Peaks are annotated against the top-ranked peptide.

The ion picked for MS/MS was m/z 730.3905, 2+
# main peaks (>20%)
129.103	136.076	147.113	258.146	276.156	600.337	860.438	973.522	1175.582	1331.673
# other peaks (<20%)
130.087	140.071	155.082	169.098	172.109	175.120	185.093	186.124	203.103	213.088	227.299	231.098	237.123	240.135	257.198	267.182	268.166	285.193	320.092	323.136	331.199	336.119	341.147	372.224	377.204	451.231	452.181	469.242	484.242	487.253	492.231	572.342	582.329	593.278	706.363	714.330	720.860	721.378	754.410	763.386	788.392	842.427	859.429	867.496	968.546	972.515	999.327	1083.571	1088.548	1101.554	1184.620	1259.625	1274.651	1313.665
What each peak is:
| m/z | ion |
|---|---|
| 129.10 | y1-H2O |
| 130.09 | y1-NH3 |
| 147.11 | y1 |
| 155.08 | internal-PG |
| 169.10 | b2-NH3 |
| 186.12 | b2 |
| 203.10 | internal-TE-CO |
| 213.09 | internal-TE-H2O |
| 231.10 | internal-TE |
| 257.20 | a3 |
| 258.15 | y2-H2O |
| 267.18 | b3-H2O |
| 268.17 | b3-NH3 |
| 276.16 | y2 |
| 285.19 | b3 |
| 372.22 | b4 |
| 377.20 | y3 |
| 469.24 | b5-H2O |
| 484.24 | internal-PGLTD |
| 487.25 | b5 |
| 492.23 | y4 |
| 572.34 | a6 |
| 582.33 | b6-H2O |
| 593.28 | y5 |
| 600.34 | b6 |
| 706.36 | y6 |
| 721.38 | precursor-H2O^2 |
| 754.41 | b8 |
| 763.39 | y7 |
| 842.43 | y8-H2O |
| 860.44 | y8 |
| 867.50 | b9 |
| 968.55 | b10 |
| 973.52 | y9 |
| 1083.57 | b11 |
| 1088.55 | y10 |
| 1175.58 | y11 |
| 1184.62 | b12 |
| 1274.65 | y12 |
| 1313.67 | b13 |
| 1331.67 | y13 |
Candidate: KGVSDLPGLTDTEK
Probability: 90%
Mods: none
Molecular formula: C62H106N16O24
Error: +6.7 ppm
Matched intensity: 77%
Bond coverage: 13 of 13
Protein: Small ribosomal subunit protein eS6y (RPS6B, P51430)
Location: 118-131
Neutral mass: 1458.766 Da

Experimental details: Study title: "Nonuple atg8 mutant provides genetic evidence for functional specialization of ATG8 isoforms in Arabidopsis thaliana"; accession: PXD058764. The analysed material came from Arabidopsis thaliana. Digest: trypsin. Instrument: Orbitrap Exploris 480, HCD.